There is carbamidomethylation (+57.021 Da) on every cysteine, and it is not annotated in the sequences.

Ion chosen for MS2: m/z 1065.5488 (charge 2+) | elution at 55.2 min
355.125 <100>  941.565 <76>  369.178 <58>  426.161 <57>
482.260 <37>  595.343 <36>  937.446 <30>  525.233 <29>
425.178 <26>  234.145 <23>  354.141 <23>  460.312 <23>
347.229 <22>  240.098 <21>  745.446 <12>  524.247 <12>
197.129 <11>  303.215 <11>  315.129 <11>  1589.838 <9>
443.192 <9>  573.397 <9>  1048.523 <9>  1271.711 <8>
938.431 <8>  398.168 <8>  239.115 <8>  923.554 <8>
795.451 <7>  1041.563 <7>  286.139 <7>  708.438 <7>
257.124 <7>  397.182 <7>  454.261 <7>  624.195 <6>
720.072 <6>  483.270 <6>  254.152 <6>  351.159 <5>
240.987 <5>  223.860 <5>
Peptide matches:
- QQDAVETSGSSVPVGDIILSK (confidence 90%)
Mods: none
Share of listed intensity explained: 82%
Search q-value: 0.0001
Protein match: Uncharacterized protein (LMXM_14_1220, E9APW9)
Taxon: Leishmania mexicana
Marked peaks: 234.15 -> y2; 347.23 -> y3; 460.31 -> y4; 573.40 -> y5; 745.45 -> y7; 941.57 -> y9; 1271.71 -> y13; 257.12 -> b2; 443.19 -> b4; 923.55 -> y9-18; 239.12 -> b2-18; 240.10 -> b2-17; 354.14 -> b3-18; 355.13 -> b3-17; 425.18 -> b4-18; 426.16 -> b4-17; 524.25 -> b5-18; 525.23 -> b5-17; 197.13 -> int(VP); 254.15 -> int(PVG); 286.14 -> int(DAV); 315.13 -> int(QDA); 369.18 -> int(PVGD); 482.26 -> int(PVGDI); 595.34 -> int(PVGDII)

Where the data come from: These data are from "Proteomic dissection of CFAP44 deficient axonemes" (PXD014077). Derived from Leishmania mexicana MHOM/GT/2001/U1103. The sample: strain: MHOM/GT/2001/U1103 Cas9 T7; material: flagellar skeletons (axonemes) of promastigotes; genotype: parental (Cas9 T7); extract: detergent- and salt-insoluble flagellar skeleton fraction. The peptides result from digestion with trypsin. Fragmentation was carried out by HCD, with Q Exactive as the instrument.